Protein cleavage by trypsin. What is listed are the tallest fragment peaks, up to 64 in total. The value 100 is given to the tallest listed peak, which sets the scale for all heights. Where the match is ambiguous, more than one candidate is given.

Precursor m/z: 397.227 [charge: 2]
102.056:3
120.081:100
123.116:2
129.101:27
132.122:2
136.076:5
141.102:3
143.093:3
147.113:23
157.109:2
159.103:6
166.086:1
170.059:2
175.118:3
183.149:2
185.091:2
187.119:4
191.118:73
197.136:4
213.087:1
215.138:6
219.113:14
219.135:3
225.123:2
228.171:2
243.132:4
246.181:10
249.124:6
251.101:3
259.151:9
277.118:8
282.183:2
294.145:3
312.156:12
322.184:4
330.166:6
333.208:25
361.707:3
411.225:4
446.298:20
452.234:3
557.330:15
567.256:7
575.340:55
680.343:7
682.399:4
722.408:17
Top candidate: AFEISVK
Confidence: 0.99
Modified residues: none
Theoretical neutral mass: 792.4382 Da
Backbone bonds with an ion: 5 of 6
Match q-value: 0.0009
Precursor neutral mass: 792.439 Da
Ions assigned: 102.056 = Imm-E, 120.081 = Imm-F, 129.101 = y1-H2O, 147.113 = y1, 191.118 = a2, 215.138 = y4-NH3++, 219.113 = b2, 225.123 = EI-H2O internal, 228.171 = y2-H2O, 243.132 = EI internal, 246.181 = y2, 249.124 = FE-CO internal, 277.118 = FE internal, 312.156 = EIS-H2O internal, 330.166 = EIS internal, 361.707 = y6++, 446.298 = y4, 557.330 = y5-H2O, 575.340 = y5, 722.408 = y6